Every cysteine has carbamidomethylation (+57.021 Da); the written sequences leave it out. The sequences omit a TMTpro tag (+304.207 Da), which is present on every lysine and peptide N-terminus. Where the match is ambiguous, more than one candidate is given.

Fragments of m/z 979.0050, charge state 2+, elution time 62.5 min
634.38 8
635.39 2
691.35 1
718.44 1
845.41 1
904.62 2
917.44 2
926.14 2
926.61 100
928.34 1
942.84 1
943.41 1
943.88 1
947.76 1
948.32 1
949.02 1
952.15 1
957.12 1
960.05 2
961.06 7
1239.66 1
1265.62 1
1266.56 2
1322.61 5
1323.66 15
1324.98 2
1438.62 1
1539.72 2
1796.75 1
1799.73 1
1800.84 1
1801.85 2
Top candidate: none found
Neutral mass: 1955.995 Da

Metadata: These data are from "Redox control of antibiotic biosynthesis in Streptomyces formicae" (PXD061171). organism=Streptomyces formicae. The sample: material: whole-cell biomass; medium: SFM agar; time: 5 days growth. Peptides were produced with trypsin as the protease. Acquisition: CID on Orbitrap Eclipse. Expect fragment mass errors of up to 0.5 m/z.